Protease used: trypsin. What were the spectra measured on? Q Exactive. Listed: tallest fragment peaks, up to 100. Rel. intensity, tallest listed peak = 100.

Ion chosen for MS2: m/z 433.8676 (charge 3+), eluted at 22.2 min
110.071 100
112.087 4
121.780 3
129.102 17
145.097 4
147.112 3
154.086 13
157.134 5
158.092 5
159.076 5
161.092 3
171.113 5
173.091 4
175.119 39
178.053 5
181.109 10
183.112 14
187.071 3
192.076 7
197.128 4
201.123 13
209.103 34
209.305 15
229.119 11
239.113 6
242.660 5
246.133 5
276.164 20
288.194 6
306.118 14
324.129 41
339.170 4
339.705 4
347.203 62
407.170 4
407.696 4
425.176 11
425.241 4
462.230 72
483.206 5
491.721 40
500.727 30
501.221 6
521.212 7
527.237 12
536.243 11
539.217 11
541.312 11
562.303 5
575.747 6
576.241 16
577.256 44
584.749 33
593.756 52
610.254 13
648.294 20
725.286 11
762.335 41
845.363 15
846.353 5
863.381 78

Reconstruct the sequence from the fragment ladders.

With m/z 433.8676 and charge 3+, the precursor has a neutral mass of 1298.581 Da.

The y-ion series, read from the C-terminus, with a start of 19.018 (water plus a proton):
y1 175.119: +156.101 = R
y2 276.164: +101.045 = T
y3 347.203: +71.039 = A
y4 462.230: +115.027 = D
y5 577.256: +115.026 = D
y6 648.294: +71.038 = A
y7 762.335: +114.041 = N
y8 863.381: +101.046 = T
Last y -> MH+ (whole peptide): 436.21 = an unresolved gap

What the steps support is [436.21 Da]TNADDATR; they leave the rest open.

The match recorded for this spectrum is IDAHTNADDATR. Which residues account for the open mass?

Gap 436.21 -> IDAH (436.207)
Its calculated mass is 1298.585 Da, and the precursor gives 1298.581.

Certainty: high
Matched peaks:
110.071: imm(H)
863.381: y8
462.230: y4
347.203: y3
593.756: y11++
577.256: y5
762.335: y7
324.129: internal DAH
491.721: y9-H2O++
175.119: y1
209.103: internal AH
584.749: y11-H2O++
500.727: y9++
276.164: y2
648.294: y6
201.123: a2
527.237: y10-H2O++
425.176: internal DAHT
536.243: y10++
229.119: b2
181.109: internal AH-CO
239.113: internal HT
846.353: y8-NH3
159.076: internal DA-CO
158.092: y1-NH3
112.087: imm(R-NH3)
173.091: internal AT
145.097: internal AT-CO
187.071: internal DA